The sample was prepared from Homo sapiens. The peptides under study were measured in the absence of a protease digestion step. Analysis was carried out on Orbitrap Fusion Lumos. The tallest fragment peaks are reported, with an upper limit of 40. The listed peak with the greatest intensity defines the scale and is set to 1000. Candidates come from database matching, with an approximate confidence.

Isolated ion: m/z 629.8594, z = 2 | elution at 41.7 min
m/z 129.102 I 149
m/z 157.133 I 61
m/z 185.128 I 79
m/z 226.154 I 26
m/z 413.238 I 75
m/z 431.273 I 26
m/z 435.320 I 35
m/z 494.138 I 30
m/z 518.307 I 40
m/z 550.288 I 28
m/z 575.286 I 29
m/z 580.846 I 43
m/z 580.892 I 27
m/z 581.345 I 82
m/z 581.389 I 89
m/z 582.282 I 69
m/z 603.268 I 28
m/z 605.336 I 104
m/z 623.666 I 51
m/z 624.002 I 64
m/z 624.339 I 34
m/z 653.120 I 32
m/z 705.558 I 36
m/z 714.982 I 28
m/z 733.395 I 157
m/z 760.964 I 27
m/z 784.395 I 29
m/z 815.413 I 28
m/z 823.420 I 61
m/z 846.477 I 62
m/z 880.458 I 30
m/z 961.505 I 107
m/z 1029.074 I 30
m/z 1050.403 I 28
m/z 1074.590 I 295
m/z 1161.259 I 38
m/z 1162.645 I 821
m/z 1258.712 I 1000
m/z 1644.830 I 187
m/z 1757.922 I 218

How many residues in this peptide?
A total of 12 residues.

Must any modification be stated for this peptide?
Negative.

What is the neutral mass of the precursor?
Subtract 1.00728 from the m/z and multiply the result by 2: 1257.704 Da.

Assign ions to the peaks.
mz,ion
431.273,y4
518.307,y5 +S
605.336,y6 +S
733.395,y7 +Q
846.477,y8 +I
961.505,y9 +D
1074.590,y10 +L
185.128,b2 +AL
413.238,b4 +LD
129.102,y1-H2O
157.133,a2
1258.712,parent

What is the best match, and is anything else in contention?
ALLDIQSSGRAK (0.99)

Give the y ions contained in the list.
y4, y5, y6, y7, y8, y9 and y10.

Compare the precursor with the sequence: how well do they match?
Calculation gives m/z 629.8593, hence an error of +0.1 ppm.